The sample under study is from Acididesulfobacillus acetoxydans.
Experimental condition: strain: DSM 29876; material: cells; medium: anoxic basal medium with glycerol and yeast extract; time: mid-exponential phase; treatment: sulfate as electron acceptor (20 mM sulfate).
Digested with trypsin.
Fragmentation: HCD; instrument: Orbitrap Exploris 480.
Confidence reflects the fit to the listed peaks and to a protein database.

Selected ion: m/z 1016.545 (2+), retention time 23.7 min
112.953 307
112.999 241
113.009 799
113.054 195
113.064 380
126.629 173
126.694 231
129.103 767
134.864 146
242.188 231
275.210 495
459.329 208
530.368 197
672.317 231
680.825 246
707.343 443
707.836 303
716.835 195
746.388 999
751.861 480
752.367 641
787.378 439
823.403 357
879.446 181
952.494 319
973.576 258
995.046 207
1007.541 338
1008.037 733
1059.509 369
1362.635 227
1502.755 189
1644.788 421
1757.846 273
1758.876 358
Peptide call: RFEEALPTDAETAAAALKK
Probability: 90%
Elemental formula: C89H146N24O30; Backbone bonds with an ion: 7 of 18; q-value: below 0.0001; Protein match: Small ribosomal subunit protein bS20 (rpsT, A0A8S0W616); Position in protein: 34-52
Peaks accounted for:
112.953 307 (?)
112.999 241 (?)
113.009 799 (?)
113.054 195 (?)
113.064 380 (?)
126.629 173 (?)
126.694 231 (?)
129.103 767 (y1-H2O)
134.864 146 (?)
242.188 231 (int LK)
275.210 495 (y2)
459.329 208 (y4)
530.368 197 (y5)
672.317 231 (b12-NH3++)
680.825 246 (b12++)
707.343 443 (b13-H2O++)
707.836 303 (b13-NH3++)
716.835 195 (?)
746.388 999 (b6)
751.861 480 (b14++)
752.367 641 (b14++ 13C)
787.378 439 (b15++)
823.403 357 (?)
879.446 181 (b17++)
952.494 319 (?)
973.576 258 (y10)
995.046 207 (?)
1007.541 338 (precursor-H2O++)
1008.037 733 (precursor-NH3++)
1059.509 369 (b9)
1362.635 227 (?)
1502.755 189 (?)
1644.788 421 (b16)
1757.846 273 (b17)
1758.876 358 (?)